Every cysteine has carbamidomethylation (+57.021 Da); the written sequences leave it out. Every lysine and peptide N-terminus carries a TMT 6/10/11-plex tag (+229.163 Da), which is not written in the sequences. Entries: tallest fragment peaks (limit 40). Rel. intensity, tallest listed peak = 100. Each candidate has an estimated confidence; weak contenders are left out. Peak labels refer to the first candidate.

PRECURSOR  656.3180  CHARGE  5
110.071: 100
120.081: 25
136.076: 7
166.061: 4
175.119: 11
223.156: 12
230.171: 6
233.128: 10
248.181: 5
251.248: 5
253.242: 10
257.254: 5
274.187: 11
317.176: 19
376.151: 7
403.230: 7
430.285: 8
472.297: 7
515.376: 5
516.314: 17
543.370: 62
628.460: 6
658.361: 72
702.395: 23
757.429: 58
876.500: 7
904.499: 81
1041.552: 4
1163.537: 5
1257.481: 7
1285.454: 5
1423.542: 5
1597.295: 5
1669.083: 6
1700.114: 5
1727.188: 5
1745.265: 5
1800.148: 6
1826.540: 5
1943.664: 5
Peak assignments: [(175.119, "y1"), (274.187, "y2"), (403.230, "y3"), (516.314, "y4"), (702.395, "y5"), (472.297, "b2"), (658.361, "b4"), (757.429, "b5"), (904.499, "b6"), (1041.552, "b7"), (876.500, "a6"), (376.151, "internal-PYD"), (110.071, "imm. H"), (120.081, "imm. F"), (136.076, "imm. Y"), (230.171, "whole tag")]
Best candidate: LEADVFHLPYDAEDDRCYHWLEVR - probable
Molecular formula: C145[13C]4H214N37[15N]O44S | Explained intensity: 67% | Bonds covered: 10 of 23 | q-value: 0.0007 | Protein match: Metalloendopeptidase (MGAL_10B021822, A0A8B6HP21) | Organism: Mytilus galloprovincialis | Neutral mass: 3276.554 Da | Residues the ladder does not order: L1-E2, A3-D4, L8-H19

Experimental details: Organism(s): Mytilus galloprovincialis. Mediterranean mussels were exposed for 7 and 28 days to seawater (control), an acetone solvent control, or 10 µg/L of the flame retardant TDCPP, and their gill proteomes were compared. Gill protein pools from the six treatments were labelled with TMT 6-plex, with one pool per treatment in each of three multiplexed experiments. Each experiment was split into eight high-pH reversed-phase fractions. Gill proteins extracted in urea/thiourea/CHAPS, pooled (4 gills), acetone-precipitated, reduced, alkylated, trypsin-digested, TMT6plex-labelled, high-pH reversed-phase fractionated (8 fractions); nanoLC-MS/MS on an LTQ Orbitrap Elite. The sample: run type: fraction series; material: gills; mixed conditions: control, solvent control (acetone) and TDCPP 10 µg/L at 7 and 28 days; extract: high pH reversed-phase peptide fraction; fraction: fraction 4. The sample was digested using trypsin. Spectrometer: LTQ Orbitrap Elite.